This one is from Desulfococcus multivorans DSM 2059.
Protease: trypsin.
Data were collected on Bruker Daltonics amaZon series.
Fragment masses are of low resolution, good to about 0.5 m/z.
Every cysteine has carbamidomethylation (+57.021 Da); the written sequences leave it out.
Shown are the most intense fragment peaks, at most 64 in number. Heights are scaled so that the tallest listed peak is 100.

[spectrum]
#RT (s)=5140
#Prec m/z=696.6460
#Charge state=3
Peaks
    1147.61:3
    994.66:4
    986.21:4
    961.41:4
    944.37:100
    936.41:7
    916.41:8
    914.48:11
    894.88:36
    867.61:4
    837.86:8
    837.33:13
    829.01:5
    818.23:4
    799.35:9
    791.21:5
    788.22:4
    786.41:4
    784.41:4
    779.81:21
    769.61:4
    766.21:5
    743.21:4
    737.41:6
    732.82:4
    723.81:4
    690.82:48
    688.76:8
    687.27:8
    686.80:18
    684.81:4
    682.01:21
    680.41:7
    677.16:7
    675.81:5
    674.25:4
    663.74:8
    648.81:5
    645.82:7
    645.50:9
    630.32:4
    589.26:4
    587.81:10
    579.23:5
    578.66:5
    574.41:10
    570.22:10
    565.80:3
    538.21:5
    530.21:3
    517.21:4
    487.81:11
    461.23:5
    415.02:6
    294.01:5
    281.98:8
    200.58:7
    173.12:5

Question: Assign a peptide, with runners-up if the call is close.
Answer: VTVDDGSYHTVDSSEMAFK
ID confidence: 0.99

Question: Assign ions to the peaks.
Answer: {"a(2)": 173.12, "b(9)++": 487.81, "b(5)": 530.21, "b(10)++": 538.21, "b(6)-NH3": 570.22, "b(11)++": 587.81, "b(12)++": 645.50, "b(7)": 674.25, "b(13)++": 688.76, "precursor-H2O+++": 690.82, "y(14)++": 779.81, "y(7)": 799.35, "b(8) or y(15)++": 837.33, "y(16)++": 894.88, "y(8)": 914.48, "y(17)++": 944.37}

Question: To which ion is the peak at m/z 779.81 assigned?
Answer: The peak at m/z 779.81 is the ion y(14)++, which here means the last 14 residues (GSYHTVDSSEMAFK), charge 2+.